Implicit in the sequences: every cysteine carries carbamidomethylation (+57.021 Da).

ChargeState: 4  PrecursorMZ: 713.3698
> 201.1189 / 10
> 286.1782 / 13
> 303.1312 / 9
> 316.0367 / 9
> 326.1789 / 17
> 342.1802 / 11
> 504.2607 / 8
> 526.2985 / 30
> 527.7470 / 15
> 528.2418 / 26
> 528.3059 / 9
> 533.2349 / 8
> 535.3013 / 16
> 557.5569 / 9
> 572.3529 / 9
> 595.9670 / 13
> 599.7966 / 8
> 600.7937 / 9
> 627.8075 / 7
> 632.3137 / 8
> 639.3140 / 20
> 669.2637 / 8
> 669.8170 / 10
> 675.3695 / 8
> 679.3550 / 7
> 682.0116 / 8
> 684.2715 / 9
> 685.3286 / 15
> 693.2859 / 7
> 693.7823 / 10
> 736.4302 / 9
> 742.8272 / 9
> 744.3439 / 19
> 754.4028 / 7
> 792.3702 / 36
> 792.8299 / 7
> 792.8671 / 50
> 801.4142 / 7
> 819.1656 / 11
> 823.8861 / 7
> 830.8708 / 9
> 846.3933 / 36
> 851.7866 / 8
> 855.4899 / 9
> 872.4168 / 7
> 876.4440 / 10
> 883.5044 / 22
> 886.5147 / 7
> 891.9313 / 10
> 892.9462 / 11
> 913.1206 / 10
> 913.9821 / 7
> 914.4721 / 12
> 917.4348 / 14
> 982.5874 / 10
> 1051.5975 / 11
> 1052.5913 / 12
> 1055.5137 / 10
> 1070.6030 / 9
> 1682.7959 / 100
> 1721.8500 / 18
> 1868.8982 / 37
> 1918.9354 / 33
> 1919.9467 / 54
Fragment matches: 846.39 (y7+), 917.43 (y8+ +A), 527.75 (y9++ +H), 627.81 (y11++ +SL), 685.33 (y12++ +D), 742.83 (y13++ +D), 792.37 (y14++ +V), 1682.80 (y15+ +V), 1868.90 (y17+ +SV), 913.12 (y25+++), 736.43 (b7+), 883.50 (b8+ +F), 982.59 (b9+ +V), 535.30 (b10++ +S), 1051.60 (b10-H2O+), 526.30 (b10-H2O++), 286.18 (internal VSV), 792.87 (y14++ 13C)
Rank 1: LLTTHGLFVSVVVDDSLHAGDQEIER
Match confidence: 99%
Mods: none; Monoisotopic mass: 2849.4559 Da; Protein: Ribonuclease E (rne, A0A0H3CAR6); Position in protein: 518-543; Organism: Caulobacter vibrioides

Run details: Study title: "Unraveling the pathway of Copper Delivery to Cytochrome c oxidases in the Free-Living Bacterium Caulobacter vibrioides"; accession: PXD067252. Sampled organism(s): Caulobacter vibrioides NA1000. Conditions of this sample: strain: NA1000; material: whole cells. The sample was digested using trypsin. Measurements were performed with timsTOF Pro as the instrument.